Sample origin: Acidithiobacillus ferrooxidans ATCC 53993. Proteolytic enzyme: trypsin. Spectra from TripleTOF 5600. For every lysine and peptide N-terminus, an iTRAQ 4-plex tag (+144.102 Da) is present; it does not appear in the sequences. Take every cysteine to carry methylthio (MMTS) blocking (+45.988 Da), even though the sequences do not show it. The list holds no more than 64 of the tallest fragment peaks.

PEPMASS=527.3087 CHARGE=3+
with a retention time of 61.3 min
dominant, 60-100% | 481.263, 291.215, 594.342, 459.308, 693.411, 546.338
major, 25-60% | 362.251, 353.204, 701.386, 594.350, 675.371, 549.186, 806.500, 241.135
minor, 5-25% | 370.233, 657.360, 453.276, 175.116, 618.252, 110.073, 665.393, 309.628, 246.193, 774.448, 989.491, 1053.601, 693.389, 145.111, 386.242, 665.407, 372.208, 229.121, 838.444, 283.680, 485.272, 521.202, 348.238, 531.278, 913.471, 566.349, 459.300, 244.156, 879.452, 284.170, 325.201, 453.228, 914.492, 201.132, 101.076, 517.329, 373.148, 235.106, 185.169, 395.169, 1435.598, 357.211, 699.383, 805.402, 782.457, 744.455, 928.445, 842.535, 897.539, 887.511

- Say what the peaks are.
  110.073: immonium H, 241.135: b3++, 291.215: y1, 353.204: b2, 362.251: y2, 459.308: y3, 481.263: b3, 546.338: y4, 566.349: a4, 594.350: b4, 657.360: y5-H2O, 675.371: y5, 693.411: b5, 774.448: y6, 806.500: b6

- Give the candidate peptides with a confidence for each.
  AHQLVIVESPAK (confident)

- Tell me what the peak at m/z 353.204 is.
  m/z 353.204: b2, the first 2 residues (AH), charge 1+.